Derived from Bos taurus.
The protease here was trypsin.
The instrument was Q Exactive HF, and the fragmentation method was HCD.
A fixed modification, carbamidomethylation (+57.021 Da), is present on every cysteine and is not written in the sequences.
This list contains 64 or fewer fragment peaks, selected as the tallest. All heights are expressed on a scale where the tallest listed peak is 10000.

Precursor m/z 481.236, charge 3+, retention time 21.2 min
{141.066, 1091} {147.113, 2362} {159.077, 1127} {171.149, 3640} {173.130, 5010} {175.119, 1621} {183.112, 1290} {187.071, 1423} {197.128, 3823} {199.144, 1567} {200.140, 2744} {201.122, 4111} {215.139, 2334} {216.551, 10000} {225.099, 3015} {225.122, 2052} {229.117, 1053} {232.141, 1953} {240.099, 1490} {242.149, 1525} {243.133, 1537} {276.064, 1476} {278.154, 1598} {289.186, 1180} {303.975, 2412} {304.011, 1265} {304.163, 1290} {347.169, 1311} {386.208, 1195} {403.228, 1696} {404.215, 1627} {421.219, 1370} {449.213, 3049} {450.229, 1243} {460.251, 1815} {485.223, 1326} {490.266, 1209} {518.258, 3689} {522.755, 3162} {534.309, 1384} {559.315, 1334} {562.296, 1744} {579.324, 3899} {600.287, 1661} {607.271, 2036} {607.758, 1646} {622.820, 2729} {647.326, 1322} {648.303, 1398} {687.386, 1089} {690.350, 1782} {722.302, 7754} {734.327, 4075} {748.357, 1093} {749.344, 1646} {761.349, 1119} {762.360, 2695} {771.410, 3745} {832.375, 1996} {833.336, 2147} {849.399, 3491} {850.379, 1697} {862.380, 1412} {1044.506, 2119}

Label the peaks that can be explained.
ion	m/z
y1+	147.113
y2-H2O+	200.140
y2-NH3+	201.122
a2+	215.139
b2-H2O+	225.122
b2+	243.133
y3+	289.186
y4-H2O+	386.208
y4+	404.215
b4-H2O+	449.213
y5+	518.258
b5-H2O+	562.296
y11++	600.287
b12++	648.303
b6-H2O+	690.350
y7+	734.327
y8+	862.380

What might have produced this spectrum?
ELSHLQSENDAAK
Estimated confidence: 99%

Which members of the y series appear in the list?
y1, y3, y4, y5, y7, y8 and y11.

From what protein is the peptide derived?
Kinesin family member 5A (KIF5A, A0A3Q1MWH8), residues 469 to 481.

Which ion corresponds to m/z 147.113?
The annotation at m/z 147.113 is y1+, which stands for the last residue (K), charge 1+.